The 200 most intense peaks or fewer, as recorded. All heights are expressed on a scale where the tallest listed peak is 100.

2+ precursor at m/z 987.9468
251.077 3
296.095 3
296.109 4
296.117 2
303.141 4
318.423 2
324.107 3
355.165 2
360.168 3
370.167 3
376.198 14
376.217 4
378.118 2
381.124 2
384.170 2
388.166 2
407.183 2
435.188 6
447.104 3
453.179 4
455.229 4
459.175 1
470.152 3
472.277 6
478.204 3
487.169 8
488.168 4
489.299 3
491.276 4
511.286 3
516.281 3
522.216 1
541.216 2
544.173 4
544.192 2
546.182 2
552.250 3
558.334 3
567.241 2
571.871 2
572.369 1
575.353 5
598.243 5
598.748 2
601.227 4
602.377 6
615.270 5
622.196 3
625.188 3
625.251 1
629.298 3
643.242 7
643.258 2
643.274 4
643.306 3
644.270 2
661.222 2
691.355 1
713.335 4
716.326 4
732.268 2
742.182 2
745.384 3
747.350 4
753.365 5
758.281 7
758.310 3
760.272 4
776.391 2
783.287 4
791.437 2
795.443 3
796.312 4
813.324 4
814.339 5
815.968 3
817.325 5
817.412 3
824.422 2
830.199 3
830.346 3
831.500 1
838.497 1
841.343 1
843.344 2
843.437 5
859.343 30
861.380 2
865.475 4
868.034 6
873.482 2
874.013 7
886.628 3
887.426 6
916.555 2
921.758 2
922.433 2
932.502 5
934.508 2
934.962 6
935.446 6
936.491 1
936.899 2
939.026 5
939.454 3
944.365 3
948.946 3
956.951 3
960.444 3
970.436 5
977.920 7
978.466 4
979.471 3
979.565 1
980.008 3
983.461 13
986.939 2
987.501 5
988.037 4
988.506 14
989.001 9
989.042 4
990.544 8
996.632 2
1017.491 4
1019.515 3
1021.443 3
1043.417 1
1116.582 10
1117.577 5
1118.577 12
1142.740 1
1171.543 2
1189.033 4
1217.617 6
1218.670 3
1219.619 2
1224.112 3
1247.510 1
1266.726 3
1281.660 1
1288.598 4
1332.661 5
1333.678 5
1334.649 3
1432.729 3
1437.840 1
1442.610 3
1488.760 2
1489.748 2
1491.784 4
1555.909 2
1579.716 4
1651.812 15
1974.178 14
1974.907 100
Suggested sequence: C(+57.02)YYGVDTPSSNELISNR
P(correct): 90%
Modified residues: carbamidomethylation on C1
Calculated mass: 1973.8789 Da
Explained intensity: 35%
Measured neutral mass: 1973.879 Da
Termini: one end was not made by the enzyme
Order not fixed by the main ion series: C1-Y2, S10-E12, S15-R17
Fragment ions: 296.109 a2, 324.107 b2, 376.198 y3, 459.175 a3, 487.169 b3, 488.168 b3 isotope, 544.192 b4, 602.377 y5, 615.270 a5, 625.251 b5-H2O, 643.242 b5, 758.281 b6, 817.412 y15-H2O(2+), 841.343 b7-H2O, 859.343 b7, 932.502 y8, 1019.515 y9, 1043.417 b9, 1116.582 y10, 1117.577 y10 isotope, 1217.617 y11, 1332.661 y12, 1488.760 y14, 1651.812 y15, 1974.907 precursor

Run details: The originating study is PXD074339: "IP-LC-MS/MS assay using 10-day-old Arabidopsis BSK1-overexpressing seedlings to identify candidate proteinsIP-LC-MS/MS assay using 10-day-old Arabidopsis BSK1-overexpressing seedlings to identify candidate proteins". The sample was sourced from Arabidopsis thaliana. Experimental condition: material: seedlings; time: 10 days; extract: anti-GFP immunoprecipitation. The proteins had been digested by trypsin. MS2 spectra: CID, acquired on timsTOF Pro.